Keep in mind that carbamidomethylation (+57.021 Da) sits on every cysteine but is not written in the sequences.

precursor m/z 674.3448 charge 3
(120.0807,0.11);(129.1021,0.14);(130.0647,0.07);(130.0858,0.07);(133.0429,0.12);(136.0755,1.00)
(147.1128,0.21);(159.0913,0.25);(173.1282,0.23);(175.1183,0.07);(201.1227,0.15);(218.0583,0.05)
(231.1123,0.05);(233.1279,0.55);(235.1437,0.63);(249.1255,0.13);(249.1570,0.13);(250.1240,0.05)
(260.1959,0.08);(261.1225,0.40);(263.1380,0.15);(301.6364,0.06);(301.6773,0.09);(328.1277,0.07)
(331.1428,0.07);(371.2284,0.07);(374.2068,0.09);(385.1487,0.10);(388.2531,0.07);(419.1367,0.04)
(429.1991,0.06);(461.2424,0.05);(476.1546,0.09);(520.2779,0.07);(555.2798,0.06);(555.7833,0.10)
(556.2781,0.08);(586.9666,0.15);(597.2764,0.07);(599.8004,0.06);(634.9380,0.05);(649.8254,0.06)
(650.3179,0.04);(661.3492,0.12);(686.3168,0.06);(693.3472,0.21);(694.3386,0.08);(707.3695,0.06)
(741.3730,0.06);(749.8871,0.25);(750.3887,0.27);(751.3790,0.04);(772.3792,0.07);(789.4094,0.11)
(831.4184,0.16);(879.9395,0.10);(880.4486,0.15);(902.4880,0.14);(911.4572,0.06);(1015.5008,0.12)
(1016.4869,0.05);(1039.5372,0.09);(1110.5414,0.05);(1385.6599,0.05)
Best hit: VYPYLSMQHLQSADQIK [confident]
Modifications: none; Theoretical neutral mass: 2020.0088 Da; Explained intensity: 69%; Bonds covered: 12 of 16; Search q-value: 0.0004; Order taken from the database: V1-Y2, M7-Q8, S12-D14
Assigned peaks: 147.1128 is y_1 +K, 260.1959 is y_2 +I, 388.2531 is y_3 +Q, 661.3492 is y_6 +SAD, 789.4094 is y_7 +Q, 902.4880 is y_8 +L, 1039.5372 is y_9 +H, 520.2779 is y_9^2+, 649.8254 is y_11^2+ +MQ, 1385.6599 is y_12 +S, 693.3472 is y_12^2+, 749.8871 is y_13^2+ +L, 831.4184 is y_14^2+ +Y, 879.9395 is y_15^2+ +P, 586.9666 is y_15^3+, 263.1380 is b_2 +VY, 129.1021 is y_1-H2O, 130.0858 is y_1-NH3, 371.2284 is y_3-NH3, 772.3792 is y_7-NH3, 741.3730 is y_13-NH3^2+, 235.1437 is a_2, 173.1282 is LS-CO internal, 201.1227 is LS internal, 233.1279 is YP-CO internal, 261.1225 is YP internal, 374.2068 is PYL internal, 136.0755 is immonium Y, 750.3887 is y_13^2+ isotope, 880.4486 is y_15^2+ isotope

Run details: Enzyme used for proteolysis: trypsin. Instrument: Q Exactive HF; fragmentation: HCD.